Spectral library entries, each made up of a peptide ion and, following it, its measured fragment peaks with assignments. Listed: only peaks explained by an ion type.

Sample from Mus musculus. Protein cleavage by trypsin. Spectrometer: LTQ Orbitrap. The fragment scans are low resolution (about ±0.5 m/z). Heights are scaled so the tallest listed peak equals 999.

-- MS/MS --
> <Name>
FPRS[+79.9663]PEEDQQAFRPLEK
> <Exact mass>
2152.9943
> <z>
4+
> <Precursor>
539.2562
| 284.24 | 95 | "b_5-H3PO4 2+",
| 397.75 | 168 | "b_6 2+",
| 515.09 | 999 | "p-H3PO4 4+",
| 519.92 | 100 | "b_8 2+",
| 529.88 | 341 | "y_13 3+",
| 616.56 | 231 | "y_10 2+",
| 637.48 | 409 | "y_15 3+ or b_16-H3PO4 3+",
| 670.00 | 648 | "y_16 3+ or b_16 3+",
| 681.20 | 485 | "y_11 2+"
P(correct): 0.99